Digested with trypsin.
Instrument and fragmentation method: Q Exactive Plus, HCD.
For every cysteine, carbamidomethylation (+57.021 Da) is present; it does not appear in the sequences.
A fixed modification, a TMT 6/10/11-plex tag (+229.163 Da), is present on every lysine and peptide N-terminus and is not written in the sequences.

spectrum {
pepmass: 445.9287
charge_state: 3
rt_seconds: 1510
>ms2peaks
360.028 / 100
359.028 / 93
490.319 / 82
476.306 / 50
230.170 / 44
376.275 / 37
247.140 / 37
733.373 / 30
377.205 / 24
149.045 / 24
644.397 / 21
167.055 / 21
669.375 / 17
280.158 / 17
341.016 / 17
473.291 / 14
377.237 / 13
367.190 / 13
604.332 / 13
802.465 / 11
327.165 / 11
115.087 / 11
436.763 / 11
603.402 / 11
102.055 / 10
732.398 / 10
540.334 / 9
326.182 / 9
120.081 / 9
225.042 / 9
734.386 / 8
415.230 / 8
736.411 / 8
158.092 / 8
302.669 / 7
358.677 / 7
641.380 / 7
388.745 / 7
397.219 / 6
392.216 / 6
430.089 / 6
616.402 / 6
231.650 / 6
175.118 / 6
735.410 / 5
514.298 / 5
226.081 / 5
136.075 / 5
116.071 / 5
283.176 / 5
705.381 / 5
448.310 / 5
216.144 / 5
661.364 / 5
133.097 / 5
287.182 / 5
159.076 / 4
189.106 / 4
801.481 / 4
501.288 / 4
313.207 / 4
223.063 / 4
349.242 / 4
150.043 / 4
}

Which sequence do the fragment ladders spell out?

With m/z 445.9287 and charge 3+, the precursor has a neutral mass of 1334.764 Da.

y series from the C-terminal end, starting value H2O + H+ (19.018):
y1 376.275: +357.257 = K(+229.16)
y2 490.319: +114.044 = N
y3 603.402: +113.083 = L/I
Last y ion to whole peptide (MH+): 732.37 = a gap that this step does not resolve

b ions read from the N-terminal end; the starting point is a proton (1.007):
b1 377.205: +376.198 = M(+15.99) with the terminal +229.16
b3 604.332: +227.127 = perhaps A + R, or L/I + N, or Q + V (order unknown)
b4 733.373: +129.041 = E
Whole peptide (MH+, less water) minus the last b ion: 584.39 = a gap that this step does not resolve

These singly charged ions give only part of the sequence: M[+15.9949][gap 227.127]ELNK. Each L may be isoleucine.

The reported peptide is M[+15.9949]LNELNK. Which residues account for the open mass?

227.127 = LN (calculated 227.127)
The whole peptide comes to 1334.763 Da, against 1334.764 measured.

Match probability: 99%
Ion assignments: 102.055 immonium E, 230.170 cleaved tag, 376.275 y1, 377.205 b1, 415.230 y5-NH3++, 473.291 y2-NH3, 490.319 y2, 540.334 b3-CH4SO, 603.402 y3, 604.332 b3, 669.375 b4-CH4SO, 705.381 a4, 733.373 b4